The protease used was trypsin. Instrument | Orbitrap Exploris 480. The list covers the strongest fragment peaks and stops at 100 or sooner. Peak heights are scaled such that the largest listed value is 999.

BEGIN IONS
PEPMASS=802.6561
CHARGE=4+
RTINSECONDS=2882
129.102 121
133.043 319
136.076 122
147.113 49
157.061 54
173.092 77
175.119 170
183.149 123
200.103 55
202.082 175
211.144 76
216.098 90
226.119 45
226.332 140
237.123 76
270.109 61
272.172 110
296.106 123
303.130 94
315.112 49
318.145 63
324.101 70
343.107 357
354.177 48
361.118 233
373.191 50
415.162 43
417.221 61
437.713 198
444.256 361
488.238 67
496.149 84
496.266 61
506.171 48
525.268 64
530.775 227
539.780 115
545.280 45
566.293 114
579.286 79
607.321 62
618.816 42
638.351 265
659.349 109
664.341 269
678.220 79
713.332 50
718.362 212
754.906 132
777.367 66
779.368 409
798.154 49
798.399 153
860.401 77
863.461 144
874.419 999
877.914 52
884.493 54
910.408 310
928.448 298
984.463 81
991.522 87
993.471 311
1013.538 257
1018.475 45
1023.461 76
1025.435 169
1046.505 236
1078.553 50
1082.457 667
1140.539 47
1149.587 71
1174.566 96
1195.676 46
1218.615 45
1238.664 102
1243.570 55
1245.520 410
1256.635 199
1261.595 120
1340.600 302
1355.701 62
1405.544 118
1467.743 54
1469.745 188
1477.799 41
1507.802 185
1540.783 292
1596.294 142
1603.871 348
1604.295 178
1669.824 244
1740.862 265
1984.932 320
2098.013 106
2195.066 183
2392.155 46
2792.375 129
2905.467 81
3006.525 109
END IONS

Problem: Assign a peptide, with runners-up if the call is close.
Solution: SNTLSRPKEPLEDAEANVVGSEAEQPQRR
Conf.: confident, 99%

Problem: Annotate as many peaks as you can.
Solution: 1984.932 y18, 928.448 y17(2+), 1540.783 y14, 1740.862 y16, 1013.538 b9, 1669.824 y15, 1256.635 y11, 1469.745 y13, 1604.295 precursor(2+), 202.082 b2, 175.119 y1, 798.399 precursor-17(4+), 2792.375 y25, 659.349 b6, 3006.525 y27, 2098.013 y19, 303.130 b3, 2905.467 y26, 984.463 y18-17(2+), 579.286 y10(2+), 1355.701 y12, 884.493 b8, 1467.743 b13, 798.154 precursor-18(4+), 354.177 int(QPQ), 1140.539 y10-17
Likely also present: EAC[Carbamidomethyl]YGDM[Oxidation]DGYPGVR, 2+, precursor 803.32. Ions: 361.118 b3, 910.408 y8, 1025.435 y9, 1082.457 y10, 1245.520 y11, 1405.544 y12